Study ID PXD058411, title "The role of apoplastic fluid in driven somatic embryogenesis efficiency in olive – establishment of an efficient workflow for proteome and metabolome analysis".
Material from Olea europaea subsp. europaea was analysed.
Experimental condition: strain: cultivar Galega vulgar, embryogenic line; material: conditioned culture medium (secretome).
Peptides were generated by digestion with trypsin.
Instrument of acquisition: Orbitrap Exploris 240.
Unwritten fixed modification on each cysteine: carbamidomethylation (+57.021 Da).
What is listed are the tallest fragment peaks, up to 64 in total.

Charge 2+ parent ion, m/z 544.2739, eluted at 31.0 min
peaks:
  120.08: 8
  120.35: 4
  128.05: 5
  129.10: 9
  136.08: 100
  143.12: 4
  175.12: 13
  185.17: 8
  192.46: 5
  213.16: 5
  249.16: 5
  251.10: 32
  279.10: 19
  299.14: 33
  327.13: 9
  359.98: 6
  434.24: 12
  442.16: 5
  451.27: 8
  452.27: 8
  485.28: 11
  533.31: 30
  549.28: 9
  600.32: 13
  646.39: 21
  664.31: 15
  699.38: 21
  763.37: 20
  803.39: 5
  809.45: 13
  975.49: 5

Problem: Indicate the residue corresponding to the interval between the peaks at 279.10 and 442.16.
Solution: Taking the difference yields 163.06, in agreement with tyrosine (Y), residue mass 163.06.

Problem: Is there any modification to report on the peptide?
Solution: Nope.

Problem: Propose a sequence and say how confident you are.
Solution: DYYIVASTR, fairly high, 95%

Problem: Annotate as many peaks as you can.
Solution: 136.08 (Imm-Y), 175.12 (y1), 185.17 (int. IV-28), 213.16 (int. IV), 251.10 (a2), 279.10 (b2), 299.14 (int. YY-28), 327.13 (int. YY), 434.24 (y4), 442.16 (b3), 533.31 (y5), 646.39 (y6), 809.45 (y7)

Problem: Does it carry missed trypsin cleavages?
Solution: Zero.